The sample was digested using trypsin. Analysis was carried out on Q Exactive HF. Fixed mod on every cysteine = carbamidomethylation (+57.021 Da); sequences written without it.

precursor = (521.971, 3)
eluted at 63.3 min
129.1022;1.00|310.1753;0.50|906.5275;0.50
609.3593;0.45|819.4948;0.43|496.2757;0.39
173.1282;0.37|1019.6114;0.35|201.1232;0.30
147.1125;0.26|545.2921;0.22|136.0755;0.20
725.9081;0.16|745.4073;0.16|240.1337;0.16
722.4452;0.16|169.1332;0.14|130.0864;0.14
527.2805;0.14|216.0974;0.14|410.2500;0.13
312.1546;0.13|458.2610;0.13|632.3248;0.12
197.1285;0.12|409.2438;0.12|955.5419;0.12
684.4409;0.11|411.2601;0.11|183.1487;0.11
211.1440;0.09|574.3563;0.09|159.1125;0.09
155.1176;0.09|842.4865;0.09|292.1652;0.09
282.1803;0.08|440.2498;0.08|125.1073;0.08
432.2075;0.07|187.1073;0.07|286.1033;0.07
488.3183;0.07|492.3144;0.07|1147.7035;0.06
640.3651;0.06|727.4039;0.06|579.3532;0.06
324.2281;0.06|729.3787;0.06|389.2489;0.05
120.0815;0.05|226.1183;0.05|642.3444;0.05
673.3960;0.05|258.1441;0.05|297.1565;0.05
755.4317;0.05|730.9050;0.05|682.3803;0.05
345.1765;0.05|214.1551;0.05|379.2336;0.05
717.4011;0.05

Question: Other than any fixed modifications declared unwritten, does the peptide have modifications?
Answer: None to report.

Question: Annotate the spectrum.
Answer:
147.1125 y1 +K
310.1753 y2 +Y
409.2438 y3 +V
496.2757 y4 +S
609.3593 y5 +L
722.4452 y6 +L
819.4948 y7 +P
410.2500 y7^2+
906.5275 y8 +S
1019.6114 y9 +L
1147.7035 y10 +K
574.3563 y10^2+
725.9081 y13^2+ +SSE
201.1232 b2 +LS
545.2921 b5 +SEK
745.4073 b7 +LS
955.5419 b9 +PL
129.1022 y1-H2O
130.0864 y1-NH3
292.1652 y2-H2O
717.4011 y13-NH3^2+
527.2805 b5-H2O
640.3651 b6-H2O
727.4039 b7-H2O
173.1282 a2
159.1125 int(SV-CO)
183.1487 int(PL-CO)
187.1073 int(SV)
211.1440 int(PL)
240.1337 int(EK-H2O)
258.1441 int(EK)
324.2281 int(PLL)
345.1765 int(SEK)
411.2601 int(LSPL)
432.2075 int(SSEK)
458.2610 int(SEKL)
136.0755 imm Y

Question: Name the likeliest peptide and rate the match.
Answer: LSSEKLSPLLSVYK
Confidence: 0.99

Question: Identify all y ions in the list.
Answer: y1, y2, y3, y4, y5, y6, y7, y8, y9, y10 and y13.

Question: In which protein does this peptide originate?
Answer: Aldehyde-alcohol dehydrogenase (adhE, A0AAX1K2M4), residues 344 to 357.